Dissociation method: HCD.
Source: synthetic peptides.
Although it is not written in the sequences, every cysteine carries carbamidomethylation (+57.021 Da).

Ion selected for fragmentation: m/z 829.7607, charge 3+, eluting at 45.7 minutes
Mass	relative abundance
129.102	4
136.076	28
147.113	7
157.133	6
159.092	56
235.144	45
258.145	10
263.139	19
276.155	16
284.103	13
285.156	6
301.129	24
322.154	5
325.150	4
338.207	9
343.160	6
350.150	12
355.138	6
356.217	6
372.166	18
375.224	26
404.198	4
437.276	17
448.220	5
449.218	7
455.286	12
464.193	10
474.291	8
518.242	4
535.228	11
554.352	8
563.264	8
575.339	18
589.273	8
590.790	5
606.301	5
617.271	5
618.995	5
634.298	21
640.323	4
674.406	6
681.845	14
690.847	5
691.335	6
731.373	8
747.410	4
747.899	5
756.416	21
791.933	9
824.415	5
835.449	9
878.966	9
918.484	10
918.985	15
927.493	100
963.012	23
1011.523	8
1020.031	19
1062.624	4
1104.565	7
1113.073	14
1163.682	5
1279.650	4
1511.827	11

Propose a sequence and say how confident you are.
VYWNAPSSAPNHTQFLVTVVEK [99%]

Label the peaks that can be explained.
147.11 is y1, 276.16 is y2, 375.22 is y3, 474.29 is y4, 575.34 is y5, 674.41 is y6, 1062.62 is y9, 1511.83 is y13, 756.42 is y13 2+, 791.93 is y14 2+, 835.45 is y15 2+, 878.97 is y16 2+, 927.49 is y17 2+, 963.01 is y18 2+, 1020.03 is y19 2+, 1113.07 is y20 2+, 263.14 is b2, 449.22 is b3, 563.26 is b4, 634.30 is b5, 129.10 is y1-H2O, 258.15 is y2-H2O, 747.41 is y13-H2O 2+, 747.90 is y13-NH3 2+, 918.48 is y17-H2O 2+, 918.99 is y17-NH3 2+, 1011.52 is y19-NH3 2+, 1104.57 is y20-NH3 2+, 617.27 is b5-NH3, 235.14 is a2, 606.30 is a5, 301.13 is int WN, 322.15 is int YW-CO, 343.16 is int APSS, 350.15 is int YW, 372.17 is int WNA, 464.19 is int YWN, 535.23 is int YWNA, 136.08 is immonium Y, 159.09 is immonium W